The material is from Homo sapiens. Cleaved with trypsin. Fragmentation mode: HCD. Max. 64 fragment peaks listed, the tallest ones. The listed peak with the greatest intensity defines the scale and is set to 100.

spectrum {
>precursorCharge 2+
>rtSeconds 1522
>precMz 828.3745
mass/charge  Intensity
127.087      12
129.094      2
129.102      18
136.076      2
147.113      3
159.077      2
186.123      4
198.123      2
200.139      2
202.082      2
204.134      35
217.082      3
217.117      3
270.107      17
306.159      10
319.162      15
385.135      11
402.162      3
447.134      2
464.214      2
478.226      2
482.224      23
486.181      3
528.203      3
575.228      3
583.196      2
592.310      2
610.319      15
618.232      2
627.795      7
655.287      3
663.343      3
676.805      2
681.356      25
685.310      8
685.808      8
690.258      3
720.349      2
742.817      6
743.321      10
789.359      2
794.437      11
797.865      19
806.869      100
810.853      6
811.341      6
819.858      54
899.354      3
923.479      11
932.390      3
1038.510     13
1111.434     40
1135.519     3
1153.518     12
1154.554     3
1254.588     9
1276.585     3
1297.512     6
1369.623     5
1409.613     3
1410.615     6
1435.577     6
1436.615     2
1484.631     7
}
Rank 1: [Carbamyl]-KDDTDDEIAKYDGK
Reliability: 0.99
Other contenders: none in contention
Modified residues: carbamylation on the N-terminus
Intensity explained: 57%
Protein match: Calnexin (CANX, P27824)
Residues: 90-103
Organism: Homo sapiens
Fragment assignments: y1-H2O = 129.102, Y immonium = 136.076, y1 = 147.113, y2-H2O = 186.123, int AK = 200.139, y2 = 204.134, int DT = 217.082, b2-NH3 = 270.107, y3 = 319.162, b3-NH3 = 385.135, b3 = 402.162, int DDTD = 447.134, y4-H2O = 464.214, int AKYD = 478.226, y4 = 482.224, b4-NH3 = 486.181, y5-H2O = 592.310, y5 = 610.319, b5 = 618.232, y11 2+ = 627.795, y6-H2O = 663.343, y12-NH3 2+ = 676.805, y6 = 681.356, y12 2+ = 685.310, y12 2+ M+1 = 685.808, y13 2+ = 742.817, y13 2+ M+1 = 743.321, y7 = 794.437, parent-NH3 2+ = 819.858, y8 = 923.479, y9 = 1038.510, y10-H2O = 1135.519, y11 = 1254.588, y12 = 1369.623, b12-NH3 = 1435.577, y13 = 1484.631